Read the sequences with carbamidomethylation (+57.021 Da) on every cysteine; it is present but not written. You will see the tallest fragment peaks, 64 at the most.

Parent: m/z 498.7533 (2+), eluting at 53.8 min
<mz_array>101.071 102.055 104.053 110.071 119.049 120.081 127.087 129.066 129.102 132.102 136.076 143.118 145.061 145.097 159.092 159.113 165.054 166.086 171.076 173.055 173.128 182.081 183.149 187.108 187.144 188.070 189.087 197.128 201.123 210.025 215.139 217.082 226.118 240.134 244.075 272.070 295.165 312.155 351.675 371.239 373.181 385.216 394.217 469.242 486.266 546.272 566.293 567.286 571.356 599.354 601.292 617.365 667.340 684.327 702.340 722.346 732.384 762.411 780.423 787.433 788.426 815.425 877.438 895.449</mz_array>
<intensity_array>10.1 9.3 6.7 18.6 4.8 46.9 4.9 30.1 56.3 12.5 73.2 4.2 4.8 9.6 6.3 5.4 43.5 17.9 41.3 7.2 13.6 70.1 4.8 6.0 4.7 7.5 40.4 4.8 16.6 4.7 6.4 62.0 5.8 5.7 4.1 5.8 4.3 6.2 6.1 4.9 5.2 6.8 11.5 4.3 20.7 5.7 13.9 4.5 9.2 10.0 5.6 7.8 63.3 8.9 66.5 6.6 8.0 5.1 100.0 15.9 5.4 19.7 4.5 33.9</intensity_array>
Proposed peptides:
#1 TDLTRDIY | 99%
Chemical formula: C43H69N11O16 | Calculated monoisotopic mass: 995.4924 Da | Error: -0.3 ppm | Explained intensity: 57% | Bond coverage: 6 of 7 | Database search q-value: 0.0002 | Order not shown by the fragments: R5-D6
Fragment matches: Imm-Y at 136.076 | y1 at 182.081 | internal LT-CO at 187.144 | a2 at 189.087 | internal LT-H2O at 197.128 | internal LT at 215.139 | b2 at 217.082 | y2 at 295.165 | b3-H2O at 312.155 | b6^2+ at 351.675 | internal LTR at 371.239 | internal TRD at 373.181 | internal RDI at 385.216 | internal DLTR at 486.266 | y4 at 566.293 | y5 at 667.340 | b6-H2O at 684.327 | b6 at 702.340 | y6-H2O at 762.411 | y6 at 780.423 | a7 at 787.433 | b7 at 815.425 | y7-H2O at 877.438 | y7 at 895.449

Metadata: Sample source (organism): Homo sapiens. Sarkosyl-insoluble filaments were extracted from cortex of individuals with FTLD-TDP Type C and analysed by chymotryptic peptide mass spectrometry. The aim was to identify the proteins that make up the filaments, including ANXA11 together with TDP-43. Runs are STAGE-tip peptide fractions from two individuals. Recorded for this sample: material: prefrontal cortex, sarkosyl-insoluble filament extract; clinical group: FTLD-TDP type C; extract: sarkosyl-insoluble, chymotrypsin digest; fraction: 1. The digestion used chymotrypsin. Mass spectrometer: Q Exactive Plus. Fragmentation method: HCD.